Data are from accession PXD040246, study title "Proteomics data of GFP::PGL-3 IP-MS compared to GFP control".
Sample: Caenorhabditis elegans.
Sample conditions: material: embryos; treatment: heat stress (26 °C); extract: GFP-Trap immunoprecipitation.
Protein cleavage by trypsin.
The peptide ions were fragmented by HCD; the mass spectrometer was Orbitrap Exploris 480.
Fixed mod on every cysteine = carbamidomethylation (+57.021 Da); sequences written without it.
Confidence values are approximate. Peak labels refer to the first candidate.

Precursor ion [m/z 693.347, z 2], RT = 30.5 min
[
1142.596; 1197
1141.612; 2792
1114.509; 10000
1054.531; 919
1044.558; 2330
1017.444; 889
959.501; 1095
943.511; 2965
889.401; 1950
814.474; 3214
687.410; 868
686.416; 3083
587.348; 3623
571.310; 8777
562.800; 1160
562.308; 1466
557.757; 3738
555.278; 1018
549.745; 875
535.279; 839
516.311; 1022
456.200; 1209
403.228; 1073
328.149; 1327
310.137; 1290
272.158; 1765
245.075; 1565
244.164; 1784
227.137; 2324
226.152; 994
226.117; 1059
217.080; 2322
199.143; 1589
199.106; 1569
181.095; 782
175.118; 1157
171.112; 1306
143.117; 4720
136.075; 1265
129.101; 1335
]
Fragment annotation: int. VA-CO at 143.117, int. VA at 171.112, y1+ at 175.118, int. PT-H2O at 181.095, int. PT at 199.106, a2+ at 217.080, b2+ at 245.075, int. EPT-H2O at 310.137, int. EPT at 328.149, y3+ at 403.228, y4+ at 516.311, int. PTEQV at 555.278, y10-H2O++ at 562.308, y10-NH3++ at 562.800, y10++ at 571.310, y5+ at 587.348, y6+ at 686.416, y7+ at 814.474, y8+ at 943.511, y9+ at 1044.558, y10+ at 1141.612
Rank 1: DEPTEQVAIVER, probability 0.99
Formula: C58H96N16O23; Calculated monoisotopic mass: 1384.6834 Da; Explained intensity: 58%; Protein match: Vitellogenin-6 (vit-6, P18948); Neutral mass: 1384.679 Da; Residues the ladder does not order: D1-E2, V10-E11